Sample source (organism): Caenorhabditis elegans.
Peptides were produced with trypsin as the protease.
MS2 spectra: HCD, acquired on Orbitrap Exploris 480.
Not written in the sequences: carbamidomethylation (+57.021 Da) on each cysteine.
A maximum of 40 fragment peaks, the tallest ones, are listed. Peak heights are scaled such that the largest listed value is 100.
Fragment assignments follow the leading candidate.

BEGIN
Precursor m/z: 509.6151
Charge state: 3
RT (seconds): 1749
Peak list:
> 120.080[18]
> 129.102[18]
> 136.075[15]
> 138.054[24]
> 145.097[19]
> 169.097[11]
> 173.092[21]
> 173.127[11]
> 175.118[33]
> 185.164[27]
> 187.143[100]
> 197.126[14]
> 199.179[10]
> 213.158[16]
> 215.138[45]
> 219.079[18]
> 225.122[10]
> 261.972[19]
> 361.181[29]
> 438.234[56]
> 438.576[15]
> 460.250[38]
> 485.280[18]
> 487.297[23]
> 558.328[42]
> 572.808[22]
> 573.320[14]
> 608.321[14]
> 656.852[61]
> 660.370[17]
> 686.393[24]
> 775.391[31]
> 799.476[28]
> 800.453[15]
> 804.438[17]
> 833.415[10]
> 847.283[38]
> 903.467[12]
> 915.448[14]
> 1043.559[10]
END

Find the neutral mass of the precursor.
Taking the proton mass 1.00728 off the m/z and then multiplying by 3 gives 1525.823 Da.

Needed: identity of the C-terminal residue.
That is arginine (R).

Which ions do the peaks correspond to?
187.14 a2+ | 656.85 y11++ | 438.23 y11+++ | 215.14 b2+ | 175.12 y1+ | 572.81 y9++ | 120.08 immonium F | 197.13 b2-H2O+ | 608.32 y10++ | 1043.56 y8+

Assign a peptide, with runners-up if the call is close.
TIPATKDELFVHR
Conf.: near certain